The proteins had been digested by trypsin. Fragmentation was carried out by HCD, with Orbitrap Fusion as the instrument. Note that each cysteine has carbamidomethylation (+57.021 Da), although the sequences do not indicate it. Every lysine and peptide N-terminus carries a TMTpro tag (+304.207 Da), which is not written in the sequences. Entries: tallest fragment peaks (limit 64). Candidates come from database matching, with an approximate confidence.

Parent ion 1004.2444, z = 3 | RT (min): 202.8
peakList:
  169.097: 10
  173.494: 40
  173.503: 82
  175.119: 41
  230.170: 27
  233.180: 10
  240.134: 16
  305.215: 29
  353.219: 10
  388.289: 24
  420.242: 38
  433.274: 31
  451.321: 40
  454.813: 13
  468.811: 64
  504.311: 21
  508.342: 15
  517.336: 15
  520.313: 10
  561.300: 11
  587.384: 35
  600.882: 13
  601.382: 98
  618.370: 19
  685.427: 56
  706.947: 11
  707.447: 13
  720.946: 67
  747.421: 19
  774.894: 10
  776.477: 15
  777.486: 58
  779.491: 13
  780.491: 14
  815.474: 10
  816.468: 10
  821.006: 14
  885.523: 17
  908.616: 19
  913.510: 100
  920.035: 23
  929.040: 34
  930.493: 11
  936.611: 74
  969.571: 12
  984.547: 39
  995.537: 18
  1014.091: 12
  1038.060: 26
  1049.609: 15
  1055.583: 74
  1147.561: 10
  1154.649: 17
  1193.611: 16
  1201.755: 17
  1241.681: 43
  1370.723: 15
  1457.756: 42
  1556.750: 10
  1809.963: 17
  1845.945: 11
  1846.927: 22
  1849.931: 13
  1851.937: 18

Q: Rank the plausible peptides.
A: QAKPPAPAAISESVAAPAALLSADR
ID confidence: 0.99

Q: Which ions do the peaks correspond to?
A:
internal PA: 169.097
y(1)+: 175.119
internal APA: 240.134
intact tag: 305.215
internal PAAI: 353.219
b(1)+: 433.274
b(3)++: 468.811
b(2)+: 504.311
b(4)++: 517.336
y(5)+: 561.300
b(6)++: 601.382
b(8)++: 685.427
b(9)++: 720.946
b(10)++: 777.486
b(11)++: 821.006
b(12)++: 885.523
a(3)+: 908.616
y(9)+: 913.510
b(13)-H2O++: 920.035
b(13)++: 929.040
b(3)+: 936.611
b(14)-H2O++: 969.571
y(10)+: 984.547
b(15)++: 1014.091
y(22)++: 1038.060
b(16)++: 1049.609
y(11)+: 1055.583
y(12)+: 1154.649
b(6)+: 1201.755
y(13)+: 1241.681
y(14)+: 1370.723
y(15)+: 1457.756
y(19)+: 1809.963

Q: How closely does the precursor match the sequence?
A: A theoretical m/z of 1004.2442 puts the error at +0.2 ppm.

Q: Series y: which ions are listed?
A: y1, y5, y9, y10, y11, y12, y13, y14, y15, y19 and y22.

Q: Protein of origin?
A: Anillin (Anln, Q8K298), residues 103 to 127.